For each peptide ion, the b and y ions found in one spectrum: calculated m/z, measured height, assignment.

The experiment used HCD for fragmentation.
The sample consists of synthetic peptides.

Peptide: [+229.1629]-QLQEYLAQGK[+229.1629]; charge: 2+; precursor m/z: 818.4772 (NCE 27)
358.229 100 b_1
376.276 31 y_1
433.297 76 y_2
471.313 61 b_2
561.356 77 y_3
599.371 30 b_3
632.393 88 y_4
728.414 65 b_4
745.477 38 y_5
891.477 53 b_5
908.540 55 y_6
1004.561 44 b_6
1037.583 31 y_7
1075.599 37 b_7
1165.641 38 y_8
1203.657 34 b_8
1278.725 64 y_9

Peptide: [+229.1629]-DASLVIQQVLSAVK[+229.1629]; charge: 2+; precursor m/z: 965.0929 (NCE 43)
345.197 40 b_1
376.276 58 y_1
416.234 28 b_2
475.344 24 y_2
503.266 81 b_3
546.381 19 y_3
616.350 100 b_4
633.413 30 y_4
715.419 100 b_5
746.497 20 y_5
828.503 41 b_6
845.566 12 y_6
956.561 21 b_7
1084.620 16 b_8
1101.683 5 y_8
1183.688 6 b_9
1214.767 3 y_9

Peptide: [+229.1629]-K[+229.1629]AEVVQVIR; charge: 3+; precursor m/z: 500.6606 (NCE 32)
175.119 52 y_1
288.203 2 y_2
294.218 14 b_1++
329.736 7 b_2++
394.258 32 b_3++
443.792 27 b_4++
493.326 30 b_5++
515.330 7 y_4
557.355 100 b_6++
606.889 70 b_7++
614.398 11 y_5
663.431 18 b_8++
713.467 14 y_6
842.509 7 y_7
913.547 11 y_8
985.645 2 b_5
1113.703 2 b_6